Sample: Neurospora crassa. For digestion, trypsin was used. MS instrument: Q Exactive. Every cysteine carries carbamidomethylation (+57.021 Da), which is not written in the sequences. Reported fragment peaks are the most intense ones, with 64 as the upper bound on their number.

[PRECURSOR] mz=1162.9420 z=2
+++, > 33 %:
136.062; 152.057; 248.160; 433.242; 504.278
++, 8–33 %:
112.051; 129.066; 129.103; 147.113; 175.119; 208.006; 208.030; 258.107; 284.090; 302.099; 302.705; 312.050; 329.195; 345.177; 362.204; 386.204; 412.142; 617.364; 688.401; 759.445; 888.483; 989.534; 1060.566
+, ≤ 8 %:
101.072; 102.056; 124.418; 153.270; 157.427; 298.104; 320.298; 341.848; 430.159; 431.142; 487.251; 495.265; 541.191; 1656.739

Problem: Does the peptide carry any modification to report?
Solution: Yes. To be listed: phosphorylation on S10 and phosphorylation on T12.

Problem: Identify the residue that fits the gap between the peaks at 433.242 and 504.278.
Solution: Taking the difference yields 71.036, in agreement with alanine (A), residue mass 71.037.

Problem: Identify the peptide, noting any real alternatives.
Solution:
  GAEGDEEGGS[Phospho]DT[Phospho]ATEAAIAANTK	0.98

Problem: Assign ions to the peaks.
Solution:
101.07 → a2
102.06 → Imm-E
129.07 → b2
129.10 → y1-H2O
147.11 → y1
248.16 → y2
258.11 → b3
284.09 → internal EGD-H2O
302.10 → internal EGD
345.18 → y3-NH3
362.20 → y3
412.14 → b5-H2O
430.16 → b5
431.14 → internal EGDE
433.24 → y4
487.25 → y5-NH3
504.28 → y5
541.19 → b6-H2O
617.36 → y6
688.40 → y7
759.45 → y8
888.48 → y9
989.53 → y10
1060.57 → y11

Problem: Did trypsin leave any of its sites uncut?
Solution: No missed sites.

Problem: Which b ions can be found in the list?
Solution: b2, b3 and b5.